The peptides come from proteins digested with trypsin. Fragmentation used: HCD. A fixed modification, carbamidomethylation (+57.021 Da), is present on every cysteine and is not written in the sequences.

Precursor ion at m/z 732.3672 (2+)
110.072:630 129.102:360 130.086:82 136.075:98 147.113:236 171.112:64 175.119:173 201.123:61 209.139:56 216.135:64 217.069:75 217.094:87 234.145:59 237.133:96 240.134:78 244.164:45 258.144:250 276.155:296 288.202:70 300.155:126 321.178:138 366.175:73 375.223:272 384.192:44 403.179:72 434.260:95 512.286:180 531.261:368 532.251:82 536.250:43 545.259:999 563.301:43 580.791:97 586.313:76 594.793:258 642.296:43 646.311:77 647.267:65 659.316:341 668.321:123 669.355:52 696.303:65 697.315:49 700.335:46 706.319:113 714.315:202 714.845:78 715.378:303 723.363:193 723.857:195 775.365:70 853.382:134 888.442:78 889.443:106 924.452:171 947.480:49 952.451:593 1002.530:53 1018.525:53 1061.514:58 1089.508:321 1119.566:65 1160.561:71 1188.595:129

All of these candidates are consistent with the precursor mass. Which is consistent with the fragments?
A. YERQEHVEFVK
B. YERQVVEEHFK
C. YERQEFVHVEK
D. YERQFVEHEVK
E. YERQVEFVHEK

Option C: YERQEFVHVEK. For the b and y ions, the match counts are 5 for A, 3 for B, 12 for C, 8 for D and 8 for E.

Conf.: confident
Peak labels:
- 110.07: immonium H
- 129.10: y1-18
- 130.09: y1-17
- 136.08: immonium Y
- 147.11: y1
- 209.14: VH-28 internal
- 237.13: VH internal
- 258.14: y2-18
- 276.16: y2
- 366.18: HVE internal
- 375.22: y3
- 512.29: y4
- 536.25: b8-18(2+)
- 545.26: b8(2+)
- 586.31: y9(2+)
- 594.79: b9(2+)
- 659.32: b10(2+)
- 706.32: b5
- 723.36: parent-18(2+)
- 723.86: parent-17(2+)
- 853.38: b6
- 924.45: a7
- 952.45: b7
- 1061.51: a8
- 1089.51: b8